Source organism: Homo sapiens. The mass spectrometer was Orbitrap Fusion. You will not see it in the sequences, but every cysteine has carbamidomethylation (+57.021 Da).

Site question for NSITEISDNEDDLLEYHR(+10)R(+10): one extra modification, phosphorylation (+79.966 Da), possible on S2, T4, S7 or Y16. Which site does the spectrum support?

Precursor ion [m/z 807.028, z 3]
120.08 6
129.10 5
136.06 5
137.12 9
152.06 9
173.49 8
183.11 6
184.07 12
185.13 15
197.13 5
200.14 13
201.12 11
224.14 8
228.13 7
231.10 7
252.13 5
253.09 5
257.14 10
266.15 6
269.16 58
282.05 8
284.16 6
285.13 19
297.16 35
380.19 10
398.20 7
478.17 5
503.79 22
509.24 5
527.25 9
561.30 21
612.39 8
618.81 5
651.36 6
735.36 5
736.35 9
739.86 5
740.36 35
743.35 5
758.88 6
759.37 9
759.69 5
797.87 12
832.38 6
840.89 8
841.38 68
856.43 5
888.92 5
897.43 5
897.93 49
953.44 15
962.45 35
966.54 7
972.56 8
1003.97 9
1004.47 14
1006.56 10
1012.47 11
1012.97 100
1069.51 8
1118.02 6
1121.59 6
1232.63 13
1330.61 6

The site turns out to be S2: NS(ph)ITEISDNEDDLLEYHR(+10)R(+10). Checked against b2 at 282.05, y16 2+ at 1012.97 and y17 2+ at 1069.51: S2 fits, no fit for T4. y13 2+ at 841.38, y14 2+ at 897.93 and y16 2+ at 1012.97 can be matched with the modification on S2, but not with it on S7. Take y13 2+ at 841.38, y14 2+ at 897.93 and y16 2+ at 1012.97: this evidence fits S2 and not Y16.

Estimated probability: 0.99
What each peak is: 183.11 internal IS-H2O; 184.07 b2-H3PO4; 185.13 y1; 201.12 internal IS; 231.10 internal TE; 282.05 b2; 297.16 b3-H3PO4; 398.20 b4-H3PO4; 478.17 b4-H2O; 503.79 y7 2+; 527.25 b5-H3PO4; 561.30 y8 2+; 618.81 y9 2+; 651.36 y4; 740.36 y11 2+; 797.87 y12 2+; 832.38 y13-H2O 2+; 841.38 y13 2+; 888.92 y14-H2O 2+; 897.93 y14 2+; 953.44 y15-H2O 2+; 962.45 y15 2+; 1003.97 y16-H2O 2+; 1004.47 y16-NH3 2+; 1006.56 y7; 1012.97 y16 2+; 1069.51 y17 2+; 1121.59 y8